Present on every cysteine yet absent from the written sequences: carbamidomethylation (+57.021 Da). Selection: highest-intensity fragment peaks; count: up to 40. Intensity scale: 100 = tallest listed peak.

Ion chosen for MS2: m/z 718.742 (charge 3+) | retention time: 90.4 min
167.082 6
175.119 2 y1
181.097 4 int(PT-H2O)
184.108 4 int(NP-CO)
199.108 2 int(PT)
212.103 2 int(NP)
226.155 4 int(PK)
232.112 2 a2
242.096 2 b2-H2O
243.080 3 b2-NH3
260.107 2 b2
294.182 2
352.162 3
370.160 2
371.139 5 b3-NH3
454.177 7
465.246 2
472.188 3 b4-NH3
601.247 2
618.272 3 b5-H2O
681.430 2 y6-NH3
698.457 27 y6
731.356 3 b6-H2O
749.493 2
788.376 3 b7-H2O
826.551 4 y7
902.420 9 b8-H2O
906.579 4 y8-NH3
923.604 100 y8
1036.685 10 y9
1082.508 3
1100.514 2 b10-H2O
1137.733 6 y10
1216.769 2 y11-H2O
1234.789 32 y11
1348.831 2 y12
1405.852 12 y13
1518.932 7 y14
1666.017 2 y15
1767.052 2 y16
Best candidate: QMQTFLGNPTIPKPSIILR [99%]
Molecular formula: C98H164N26O26S | Theoretical neutral mass: 2153.2031 Da | Bonds covered: 13 of 18 | Precursor neutral mass: 2153.204 Da

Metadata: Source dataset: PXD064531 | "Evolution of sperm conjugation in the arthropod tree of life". Sample conditions: organism: Cuerna striata; material: spermatostyles (pooled from several males); extract: SDS-PAGE gel slice, in-gel tryptic digest; fraction: gel slice 3. Proteins were cut into peptides with trypsin. These spectra were measured on Orbitrap Fusion Lumos.